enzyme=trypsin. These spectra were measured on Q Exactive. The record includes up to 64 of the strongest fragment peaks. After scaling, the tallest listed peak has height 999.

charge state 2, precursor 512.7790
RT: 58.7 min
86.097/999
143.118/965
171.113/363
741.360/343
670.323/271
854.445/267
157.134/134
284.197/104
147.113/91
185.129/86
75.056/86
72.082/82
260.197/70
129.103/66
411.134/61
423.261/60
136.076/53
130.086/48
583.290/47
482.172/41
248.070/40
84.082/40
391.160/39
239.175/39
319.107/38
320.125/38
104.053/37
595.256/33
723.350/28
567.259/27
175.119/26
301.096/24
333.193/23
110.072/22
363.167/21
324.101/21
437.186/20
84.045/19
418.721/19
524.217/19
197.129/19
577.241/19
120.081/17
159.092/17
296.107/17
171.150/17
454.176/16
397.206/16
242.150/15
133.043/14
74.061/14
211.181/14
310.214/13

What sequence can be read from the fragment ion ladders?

The neutral mass calculated from the precursor m/z 512.7790 and charge 2+ is 1023.543 Da.

y ions, from the C-terminus, starting at water plus a proton (19.018):
y1 147.113: +128.095 = K
y2 260.197: +113.084 = L/I
y3 423.261: +163.064 = Y
y4 583.290: +160.029 = C(+57.02)
y5 670.323: +87.033 = S
y6 741.360: +71.037 = A
y7 854.445: +113.085 = L/I
From the last y ion up to MH+: 170.11 = a gap that may be A + V, or G + L/I (this step gives no order)

b ladder, read from the N-terminal end, beginning with a proton (1.007):
b2 171.113: +170.106 = a gap that may be A + V, or G + L/I (this step gives no order)
b3 284.197: +113.084 = L/I

Sequence with mass gaps: <170.106>LASC[+57.0215]YLK. Any L could be I.

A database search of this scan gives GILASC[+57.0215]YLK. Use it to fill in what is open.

GI weighs 170.106, for the gap of 170.106.
The whole peptide comes to 1023.542 Da, against 1023.543 measured.

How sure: 99%
Annotated peaks:
mz,ion
84.082,imm K-NH3
86.097,imm L/I
129.103,y(1)-H2O
130.086,y(1)-NH3
133.043,imm C(cam)
136.076,imm Y
143.118,a(2)
147.113,y(1)
157.134,LA-CO internal
171.113,b(2)
185.129,LA internal
248.070,SC[+57.0215] internal
260.197,y(2)
284.197,b(3)
296.107,C[+57.0215]Y-CO internal
301.096,ASC[+57.0215]-H2O internal
319.107,ASC[+57.0215] internal
324.101,C[+57.0215]Y internal
411.134,SC[+57.0215]Y internal
418.721,y(7)-H2O^2+
423.261,y(3)
437.186,C[+57.0215]YL internal
482.172,ASC[+57.0215]Y internal
524.217,SC[+57.0215]YL internal
583.290,y(4)
670.323,y(5)
723.350,y(6)-H2O
741.360,y(6)
854.445,y(7)